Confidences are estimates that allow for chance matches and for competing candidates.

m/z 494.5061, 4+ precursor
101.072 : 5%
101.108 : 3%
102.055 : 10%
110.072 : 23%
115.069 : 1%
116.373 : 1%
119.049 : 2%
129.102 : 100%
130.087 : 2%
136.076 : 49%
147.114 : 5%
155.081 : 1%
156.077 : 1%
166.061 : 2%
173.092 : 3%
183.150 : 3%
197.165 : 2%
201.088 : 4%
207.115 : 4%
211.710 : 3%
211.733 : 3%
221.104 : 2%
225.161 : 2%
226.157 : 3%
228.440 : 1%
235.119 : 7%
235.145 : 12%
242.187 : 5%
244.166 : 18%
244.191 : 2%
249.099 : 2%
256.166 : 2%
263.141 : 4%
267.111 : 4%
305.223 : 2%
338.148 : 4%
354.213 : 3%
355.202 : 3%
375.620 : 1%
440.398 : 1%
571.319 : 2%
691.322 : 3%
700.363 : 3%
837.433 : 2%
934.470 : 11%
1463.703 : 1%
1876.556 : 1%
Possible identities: {"LKVYAEAEHPHEAQQPK": 0.90}
PTMs: none
Chemical formula: C88H135N25O27
Error: -0.3 ppm
Matched intensity: 77%
Bonds covered: 7 of 16
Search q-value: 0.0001
Precursor neutral mass: 1973.995 Da
Residues whose order the peaks leave open: L1-K2, V3-H9, A13-Q15
Ion assignments:
| m/z | ion |
|---|---|
| 147.114 | y1 +K |
| 244.166 | y2 +P |
| 571.319 | y5 +AQQ |
| 700.363 | y6 +E |
| 837.433 | y7 +H |
| 934.470 | y8 +P |
| 242.187 | b2 +LK |
| 129.102 | y1-H2O |
| 130.087 | y1-NH3 |
| 226.157 | y2-H2O |
| 354.213 | y3-H2O |
| 355.202 | y3-NH3 |
| 225.161 | b2-NH3 |
| 338.148 | internal-AEH |
| 691.322 | internal-PHEAQQ |
| 101.072 | immonium Q |
| 101.108 | immonium K |
| 102.055 | immonium E |
| 110.072 | immonium H |
| 136.076 | immonium Y |

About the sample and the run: Taxonomy: Cupriavidus necator H16. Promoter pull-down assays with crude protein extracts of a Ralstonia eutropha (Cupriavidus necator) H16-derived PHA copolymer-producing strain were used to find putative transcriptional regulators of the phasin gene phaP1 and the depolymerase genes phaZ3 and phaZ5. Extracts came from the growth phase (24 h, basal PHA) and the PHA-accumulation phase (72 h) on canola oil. Recorded for this sample: strain: Re2058/pCB113 (derived from H16); material: promoter pull-down eluate from crude protein extract; medium: mineral salts medium with canola oil and urea; treatment: promoter DNA pull-down. Digestion protease: trypsin. Acquired on Q Exactive HF. Peaks come from MaxQuant's processed lists, in which most multiply charged fragments are given as 1+.